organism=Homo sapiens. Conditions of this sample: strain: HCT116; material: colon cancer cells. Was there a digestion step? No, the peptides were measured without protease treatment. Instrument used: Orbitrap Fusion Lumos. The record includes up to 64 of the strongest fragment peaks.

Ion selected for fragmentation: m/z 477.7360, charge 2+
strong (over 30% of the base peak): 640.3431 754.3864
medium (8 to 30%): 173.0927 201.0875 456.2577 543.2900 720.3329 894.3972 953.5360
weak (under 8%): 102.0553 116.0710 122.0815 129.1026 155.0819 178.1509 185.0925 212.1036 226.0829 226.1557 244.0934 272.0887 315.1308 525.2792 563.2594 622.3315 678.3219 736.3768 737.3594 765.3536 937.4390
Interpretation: AENPSPRSP
ID confidence: 0.99
Runners-up: none close
Mods: none
Chemical formula: C39H63N13O15
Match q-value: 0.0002
Protein: Denticleless protein homolog (DTL, Q9NZJ0)
Location: 672-680
Stretches of unproven order: A1-E2, P6-S8
Ion assignments: y1+ = 116.0710, y4+ = 456.2577, y5+ = 543.2900, y6+ = 640.3431, y7+ = 754.3864, b2+ = 201.0875, b3+ = 315.1308, y2-H2O+ = 185.0925, y5-H2O+ = 525.2792, y6-H2O+ = 622.3315, y7-H2O+ = 736.3768, y7-NH3+ = 737.3594, a2+ = 173.0927, internal NP = 212.1036, internal EN-H2O = 226.0829, internal EN = 244.0934, imm(E) = 102.0553